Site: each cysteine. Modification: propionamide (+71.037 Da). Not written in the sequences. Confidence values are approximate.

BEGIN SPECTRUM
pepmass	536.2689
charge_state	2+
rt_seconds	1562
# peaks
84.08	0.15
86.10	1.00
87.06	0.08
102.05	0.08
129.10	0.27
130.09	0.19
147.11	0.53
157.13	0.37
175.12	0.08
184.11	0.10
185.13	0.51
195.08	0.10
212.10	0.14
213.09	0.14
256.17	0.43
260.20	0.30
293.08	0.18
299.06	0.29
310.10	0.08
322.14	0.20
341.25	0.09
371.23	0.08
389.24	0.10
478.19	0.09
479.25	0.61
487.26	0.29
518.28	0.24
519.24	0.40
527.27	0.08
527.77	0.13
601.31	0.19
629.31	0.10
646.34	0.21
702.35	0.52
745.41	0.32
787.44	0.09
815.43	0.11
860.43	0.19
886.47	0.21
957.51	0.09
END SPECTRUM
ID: NPDVQEEIK - 0.99
PTMs: none | Explained intensity: 53% | Bonds covered: 8 of 8 | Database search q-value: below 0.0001 | From protein: Amino acid transporter heavy chain SLC3A1 (SLC3A1, Q3SZF7) | Location: 289-297 | Species: Bos taurus | Measured neutral mass: 1070.523 Da
Labelled peaks: {"86.10": "Imm-L/I", "479.25": "y8^2", "147.11": "y1", "745.41": "y6", "260.20": "y2", "129.10": "y1-H2O", "518.28": "y4", "646.34": "y5", "130.09": "y1-NH3", "860.43": "y7", "84.08": "Imm-K-NH3", "213.09": "PD internal", "212.10": "b2", "389.24": "y3", "195.08": "b2-NH3", "184.11": "a2", "629.31": "y5-NH3", "87.06": "a1", "102.05": "Imm-E", "371.23": "y3-H2O", "310.10": "b3-NH3"}

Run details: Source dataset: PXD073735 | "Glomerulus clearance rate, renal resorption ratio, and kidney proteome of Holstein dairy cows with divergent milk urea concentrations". The specimen is from Bos taurus. Experimental condition: strain: German Holstein; material: kidney cortex and medulla; medium: total mixed ration, 15% crude protein. Enzyme used for proteolysis: trypsin. The spectra were recorded on Q Exactive HF.